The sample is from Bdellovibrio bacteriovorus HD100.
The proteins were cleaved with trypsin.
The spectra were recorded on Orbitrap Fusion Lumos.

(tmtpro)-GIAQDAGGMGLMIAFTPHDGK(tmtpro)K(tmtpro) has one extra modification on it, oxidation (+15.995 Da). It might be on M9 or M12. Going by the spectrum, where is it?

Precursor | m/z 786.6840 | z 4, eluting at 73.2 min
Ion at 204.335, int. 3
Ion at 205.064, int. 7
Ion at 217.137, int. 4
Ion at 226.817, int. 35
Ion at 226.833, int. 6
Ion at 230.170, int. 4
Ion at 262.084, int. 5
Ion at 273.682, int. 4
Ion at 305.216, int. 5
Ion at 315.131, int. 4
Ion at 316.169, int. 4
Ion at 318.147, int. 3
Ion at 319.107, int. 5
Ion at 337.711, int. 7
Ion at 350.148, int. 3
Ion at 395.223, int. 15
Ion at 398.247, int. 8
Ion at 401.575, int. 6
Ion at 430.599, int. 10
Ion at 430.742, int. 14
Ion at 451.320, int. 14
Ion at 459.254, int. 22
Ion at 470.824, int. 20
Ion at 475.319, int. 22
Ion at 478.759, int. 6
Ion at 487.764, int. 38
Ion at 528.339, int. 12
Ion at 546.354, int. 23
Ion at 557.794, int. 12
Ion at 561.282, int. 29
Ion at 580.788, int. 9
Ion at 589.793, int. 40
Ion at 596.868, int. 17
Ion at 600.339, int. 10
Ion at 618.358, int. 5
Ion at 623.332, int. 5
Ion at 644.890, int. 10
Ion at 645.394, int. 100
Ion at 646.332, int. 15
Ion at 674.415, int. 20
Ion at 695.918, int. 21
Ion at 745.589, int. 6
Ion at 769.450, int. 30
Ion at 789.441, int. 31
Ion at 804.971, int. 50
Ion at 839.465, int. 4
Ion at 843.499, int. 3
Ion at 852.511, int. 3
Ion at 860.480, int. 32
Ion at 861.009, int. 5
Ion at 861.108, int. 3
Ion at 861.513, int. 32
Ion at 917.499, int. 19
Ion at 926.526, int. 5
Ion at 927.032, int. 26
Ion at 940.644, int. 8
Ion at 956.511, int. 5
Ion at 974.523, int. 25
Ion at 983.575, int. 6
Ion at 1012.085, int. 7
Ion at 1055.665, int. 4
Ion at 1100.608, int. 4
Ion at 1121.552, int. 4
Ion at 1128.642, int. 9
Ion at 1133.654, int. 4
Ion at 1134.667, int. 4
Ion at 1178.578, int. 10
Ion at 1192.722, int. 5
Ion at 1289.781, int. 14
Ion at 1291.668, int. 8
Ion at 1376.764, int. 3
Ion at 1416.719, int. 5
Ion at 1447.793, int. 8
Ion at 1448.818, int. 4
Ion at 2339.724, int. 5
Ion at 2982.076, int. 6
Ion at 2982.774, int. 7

With the modification at M9, the peptide reads (tmtpro)-GIAQDAGGM(ox)GLMIAFTPHDGK(tmtpro)K(tmtpro). With the modification on M9 there is a fit to y11++ at 927.032, b10 at 1178.578 and b11 at 1291.668; with it on M12 there is not.

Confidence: 99%
Peaks accounted for: 451.320 y1 | 940.644 y3 | 470.824 y3++ | 1055.665 y4 | 528.339 y4++ | 1192.722 y5 | 596.868 y5++ | 398.247 y5+++ | 1289.781 y6 | 645.394 y6++ | 430.599 y6+++ | 695.918 y7++ | 769.450 y8++ | 804.971 y9++ | 861.513 y10++ | 927.032 y11++ | 618.358 y11+++ | 983.575 y12++ | 1012.085 y13++ | 475.319 b2 | 546.354 b3 | 674.415 b4 | 789.441 b5 | 860.480 b6 | 917.499 b7 | 974.523 b8 | 1121.552 b9 | 1178.578 b10 | 1291.668 b11 | 852.511 y10-H2O++ | 956.511 b8-H2O | 205.064 int(GM(ox)) | 262.084 int(GGM(ox)) | 315.131 int(AQD) | 316.169 int(MIA) | 318.147 int(M(ox)GL) | 319.107 int(GGM(ox)G) | 350.148 int(PHD) | 839.465 int(PHDGK(tmtpro)) | 305.216 intact tag